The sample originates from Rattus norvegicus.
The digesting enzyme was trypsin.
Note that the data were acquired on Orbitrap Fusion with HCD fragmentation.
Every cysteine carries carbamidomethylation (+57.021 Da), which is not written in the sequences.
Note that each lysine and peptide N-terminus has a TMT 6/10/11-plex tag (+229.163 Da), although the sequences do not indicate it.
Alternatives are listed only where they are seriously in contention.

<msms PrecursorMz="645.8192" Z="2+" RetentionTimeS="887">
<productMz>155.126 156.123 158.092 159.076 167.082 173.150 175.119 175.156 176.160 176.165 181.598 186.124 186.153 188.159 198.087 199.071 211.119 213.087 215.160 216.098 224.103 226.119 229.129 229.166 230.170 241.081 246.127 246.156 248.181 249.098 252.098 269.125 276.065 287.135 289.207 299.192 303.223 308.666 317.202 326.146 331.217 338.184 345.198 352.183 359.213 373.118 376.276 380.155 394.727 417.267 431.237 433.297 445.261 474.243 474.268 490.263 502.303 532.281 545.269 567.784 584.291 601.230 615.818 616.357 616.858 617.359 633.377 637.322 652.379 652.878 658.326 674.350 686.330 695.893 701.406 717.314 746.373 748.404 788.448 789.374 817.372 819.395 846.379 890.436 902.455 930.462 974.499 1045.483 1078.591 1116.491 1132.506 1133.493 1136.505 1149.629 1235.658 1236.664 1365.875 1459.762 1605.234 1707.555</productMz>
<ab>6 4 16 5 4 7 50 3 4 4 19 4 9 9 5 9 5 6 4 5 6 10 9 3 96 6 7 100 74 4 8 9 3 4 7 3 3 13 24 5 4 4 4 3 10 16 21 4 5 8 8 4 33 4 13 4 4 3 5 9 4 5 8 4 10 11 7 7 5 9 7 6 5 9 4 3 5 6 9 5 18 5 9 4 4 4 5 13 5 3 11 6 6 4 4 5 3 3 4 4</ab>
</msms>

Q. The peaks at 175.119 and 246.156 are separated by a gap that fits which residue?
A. Subtraction gives 71.037, which matches the residue mass of alanine (A) (71.037).

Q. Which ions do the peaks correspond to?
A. y1 +R = 175.119; y2 +A = 246.156; y4 +LD = 474.268; y7 +PCD = 846.379; b1 +S = 317.202; b2 +Q = 445.261; b5 +PCD = 817.372; b6 +L = 930.462; b7 +D = 1045.483; y1-NH3 = 158.092; y2-NH3 = 229.129; a1 = 289.207; a2 = 417.267; a5 = 789.374; PCD internal = 373.118; PCDLD internal = 601.230; cleaved tag = 230.170

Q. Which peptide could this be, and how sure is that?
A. SQPCDLDAR
P(correct): 99%

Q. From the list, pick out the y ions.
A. y1, y2, y4 and y7.

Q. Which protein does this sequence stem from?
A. Family with sequence similarity 53, member C (Fam53c, D3ZH55), residues 273 to 281.